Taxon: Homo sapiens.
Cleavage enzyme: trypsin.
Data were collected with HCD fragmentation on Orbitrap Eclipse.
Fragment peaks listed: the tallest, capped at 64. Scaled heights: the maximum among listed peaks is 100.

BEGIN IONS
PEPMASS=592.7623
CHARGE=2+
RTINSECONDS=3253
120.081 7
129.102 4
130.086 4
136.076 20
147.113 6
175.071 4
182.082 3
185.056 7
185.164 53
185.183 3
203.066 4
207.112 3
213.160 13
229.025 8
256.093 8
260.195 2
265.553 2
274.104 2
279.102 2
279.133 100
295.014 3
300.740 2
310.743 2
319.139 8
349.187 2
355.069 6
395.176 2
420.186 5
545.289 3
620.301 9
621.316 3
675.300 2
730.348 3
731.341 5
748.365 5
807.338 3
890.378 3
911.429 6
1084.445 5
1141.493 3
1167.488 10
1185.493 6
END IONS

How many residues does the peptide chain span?
10 residues.

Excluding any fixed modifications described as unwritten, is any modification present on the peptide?
Nope.

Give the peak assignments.
ion	m/z
immonium Y	136.076
a2	175.071
y1	182.082
b2-H2O	185.056
b2	203.066
b3-H2O	256.093
b3	274.104
y2	319.139
y3	420.186
y5	620.301
y6-H2O	730.348
y6-NH3	731.341
y6	748.365
y7	911.429

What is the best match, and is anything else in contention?
DSAYQSITHY
Match probability: 99%

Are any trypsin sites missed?
No missed cleavages.

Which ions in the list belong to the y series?
y1, y2, y3, y5, y6 and y7.

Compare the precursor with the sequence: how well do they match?
A theoretical m/z of 592.7646 puts the error at -3.8 ppm.